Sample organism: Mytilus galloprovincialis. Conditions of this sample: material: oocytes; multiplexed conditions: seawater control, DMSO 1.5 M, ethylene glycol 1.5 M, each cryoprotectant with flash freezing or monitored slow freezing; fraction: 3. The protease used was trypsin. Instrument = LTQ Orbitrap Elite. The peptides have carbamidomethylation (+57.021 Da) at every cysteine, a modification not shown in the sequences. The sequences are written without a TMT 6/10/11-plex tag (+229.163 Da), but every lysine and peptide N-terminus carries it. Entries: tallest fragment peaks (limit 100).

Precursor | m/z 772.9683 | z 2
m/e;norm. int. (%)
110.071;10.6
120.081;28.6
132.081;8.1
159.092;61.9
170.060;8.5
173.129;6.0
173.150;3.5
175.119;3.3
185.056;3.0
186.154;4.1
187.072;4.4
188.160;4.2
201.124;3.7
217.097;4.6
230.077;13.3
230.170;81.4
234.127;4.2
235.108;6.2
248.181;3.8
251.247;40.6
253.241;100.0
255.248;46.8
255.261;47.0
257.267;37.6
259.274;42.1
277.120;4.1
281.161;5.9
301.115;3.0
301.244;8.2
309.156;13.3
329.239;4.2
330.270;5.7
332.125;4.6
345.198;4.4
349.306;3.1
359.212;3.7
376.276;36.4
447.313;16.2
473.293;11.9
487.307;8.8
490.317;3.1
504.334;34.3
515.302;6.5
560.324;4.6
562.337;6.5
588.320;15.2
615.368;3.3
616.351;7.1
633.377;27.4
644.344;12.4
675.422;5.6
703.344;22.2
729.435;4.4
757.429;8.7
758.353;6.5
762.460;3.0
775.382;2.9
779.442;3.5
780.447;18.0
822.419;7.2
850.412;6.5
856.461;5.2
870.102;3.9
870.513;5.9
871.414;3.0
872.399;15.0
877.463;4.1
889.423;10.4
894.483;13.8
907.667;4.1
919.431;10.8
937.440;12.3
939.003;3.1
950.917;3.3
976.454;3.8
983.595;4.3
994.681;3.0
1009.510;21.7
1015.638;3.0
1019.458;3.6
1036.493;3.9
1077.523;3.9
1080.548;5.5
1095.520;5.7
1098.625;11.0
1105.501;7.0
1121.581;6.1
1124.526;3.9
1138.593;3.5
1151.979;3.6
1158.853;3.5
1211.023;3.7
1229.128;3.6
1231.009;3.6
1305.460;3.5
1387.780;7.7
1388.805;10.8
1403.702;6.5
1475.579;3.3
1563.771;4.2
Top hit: VGEEILIDAK
Confidence: probable
Calculated mass: 1543.9227 Da
Error: -0.4 ppm
Share of listed intensity explained: 20%
Bond coverage: 8 of 9
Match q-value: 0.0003
Protein: Acyl-coenzyme A thioesterase 13 (MGAL_10B034300, A0A8B6CUH0)
Organism: Mytilus galloprovincialis
Precursor neutral mass: 1543.922 Da
Annotated peaks: 376.276 is y1+ +K | 447.313 is y2+ +A | 562.337 is y3+ +D | 675.422 is y4+ +I | 329.239 is b1+ +V | 515.302 is b3+ +GE | 644.344 is b4+ +E | 757.429 is b5+ +I | 870.513 is b6+ +L | 983.595 is b7+ +I | 1098.625 is b8+ +D | 301.244 is a1+ | 487.307 is a3+ | 616.351 is a4+ | 729.435 is a5+ | 230.170 is whole tag